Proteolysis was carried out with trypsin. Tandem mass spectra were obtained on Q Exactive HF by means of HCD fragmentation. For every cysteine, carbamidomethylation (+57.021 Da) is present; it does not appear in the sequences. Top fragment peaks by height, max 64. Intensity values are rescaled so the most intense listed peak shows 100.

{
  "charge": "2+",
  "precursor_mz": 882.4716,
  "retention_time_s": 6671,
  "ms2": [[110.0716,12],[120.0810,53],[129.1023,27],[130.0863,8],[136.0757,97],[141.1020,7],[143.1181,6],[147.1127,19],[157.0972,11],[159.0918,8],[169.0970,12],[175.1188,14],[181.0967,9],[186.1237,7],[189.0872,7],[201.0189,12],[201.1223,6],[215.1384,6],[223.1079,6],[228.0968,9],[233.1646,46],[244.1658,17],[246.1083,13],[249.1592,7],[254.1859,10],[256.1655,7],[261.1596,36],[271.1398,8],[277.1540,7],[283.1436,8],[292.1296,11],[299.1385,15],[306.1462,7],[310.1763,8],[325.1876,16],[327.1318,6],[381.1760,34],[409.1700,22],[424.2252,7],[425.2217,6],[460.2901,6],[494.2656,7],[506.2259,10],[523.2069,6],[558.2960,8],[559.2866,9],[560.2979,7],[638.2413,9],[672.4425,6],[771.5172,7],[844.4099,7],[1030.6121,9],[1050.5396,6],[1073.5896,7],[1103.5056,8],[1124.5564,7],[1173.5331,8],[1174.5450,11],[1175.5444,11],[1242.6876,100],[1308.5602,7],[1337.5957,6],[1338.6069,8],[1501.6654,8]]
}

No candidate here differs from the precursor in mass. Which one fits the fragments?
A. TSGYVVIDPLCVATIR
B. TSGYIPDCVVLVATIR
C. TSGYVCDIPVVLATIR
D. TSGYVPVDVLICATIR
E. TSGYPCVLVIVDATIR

TSGYIPDCVVLVATIR, candidate B. Matching the b and y ions to the spectrum gives 5 for A, 9 for B, 7 for C, 5 for D and 6 for E.

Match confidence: 0.99
Annotation: 1242.69 -> y11, 136.08 -> Imm-Y, 381.18 -> a4, 409.17 -> b4, 175.12 -> y1, 246.11 -> b3, 1030.61 -> y9, 228.10 -> b3-H2O, 771.52 -> y7, 189.09 -> b2, 672.44 -> y6, 460.29 -> y4